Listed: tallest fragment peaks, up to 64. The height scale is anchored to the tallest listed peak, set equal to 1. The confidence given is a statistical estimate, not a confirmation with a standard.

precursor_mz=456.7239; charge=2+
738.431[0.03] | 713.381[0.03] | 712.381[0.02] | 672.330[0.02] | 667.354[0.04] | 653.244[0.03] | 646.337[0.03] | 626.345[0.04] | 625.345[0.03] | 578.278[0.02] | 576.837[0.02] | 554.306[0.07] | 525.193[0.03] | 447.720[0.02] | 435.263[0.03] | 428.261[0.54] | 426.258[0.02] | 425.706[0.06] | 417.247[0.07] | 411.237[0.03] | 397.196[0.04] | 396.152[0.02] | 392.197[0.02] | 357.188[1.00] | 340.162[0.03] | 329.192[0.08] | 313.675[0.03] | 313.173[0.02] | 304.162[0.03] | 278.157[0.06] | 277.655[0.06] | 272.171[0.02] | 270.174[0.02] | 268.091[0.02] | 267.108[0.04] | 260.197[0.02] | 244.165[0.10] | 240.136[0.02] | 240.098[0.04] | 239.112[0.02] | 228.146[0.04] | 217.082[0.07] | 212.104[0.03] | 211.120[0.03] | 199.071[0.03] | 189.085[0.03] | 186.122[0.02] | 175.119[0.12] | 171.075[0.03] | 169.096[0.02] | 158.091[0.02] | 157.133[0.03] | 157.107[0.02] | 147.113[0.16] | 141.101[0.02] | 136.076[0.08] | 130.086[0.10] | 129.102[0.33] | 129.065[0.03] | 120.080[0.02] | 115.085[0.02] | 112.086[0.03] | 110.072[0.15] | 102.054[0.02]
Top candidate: [Formyl]-THEEQLK
Estimated confidence: 70%
Observed mass: 911.433 Da
Labelled peaks:
738.431[0.03] <none> | 713.381[0.03] <none> | 712.381[0.02] <none> | 672.330[0.02] <none> | 667.354[0.04] <none> | 653.244[0.03] <b5> | 646.337[0.03] <y5> | 626.345[0.04] <none> | 625.345[0.03] <none> | 578.278[0.02] <none> | 576.837[0.02] <none> | 554.306[0.07] <none> | 525.193[0.03] <b4> | 447.720[0.02] <precursor-H2O 2+> | 435.263[0.03] <none> | 428.261[0.54] <none> | 426.258[0.02] <none> | 425.706[0.06] <none> | 417.247[0.07] <none> | 411.237[0.03] <none> | 397.196[0.04] <none> | 396.152[0.02] <b3> | 392.197[0.02] <none> | 357.188[1.00] <none> | 340.162[0.03] <none> | 329.192[0.08] <none> | 313.675[0.03] <none> | 313.173[0.02] <none> | 304.162[0.03] <none> | 278.157[0.06] <none> | 277.655[0.06] <none> | 272.171[0.02] <none> | 270.174[0.02] <none> | 268.091[0.02] <none> | 267.108[0.04] <b2> | 260.197[0.02] <y2> | 244.165[0.10] <none> | 240.136[0.02] <none> | 240.098[0.04] <none> | 239.112[0.02] <a2> | 228.146[0.04] <none> | 217.082[0.07] <none> | 212.104[0.03] <none> | 211.120[0.03] <none> | 199.071[0.03] <none> | 189.085[0.03] <none> | 186.122[0.02] <none> | 175.119[0.12] <none> | 171.075[0.03] <none> | 169.096[0.02] <none> | 158.091[0.02] <none> | 157.133[0.03] <none> | 157.107[0.02] <none> | 147.113[0.16] <y1> | 141.101[0.02] <none> | 136.076[0.08] <none> | 130.086[0.10] <y1-NH3> | 129.102[0.33] <y1-H2O> | 129.065[0.03] <none> | 120.080[0.02] <none> | 115.085[0.02] <none> | 112.086[0.03] <none> | 110.072[0.15] <immonium H> | 102.054[0.02] <a1>

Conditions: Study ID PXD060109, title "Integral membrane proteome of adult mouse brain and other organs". The biological material was derived from Mus musculus. Sample details: genotype: wild type; material: skeletal muscle; extract: integral membrane fraction (carbonate-extracted); time: adult. Proteins were subjected to digestion with trypsin.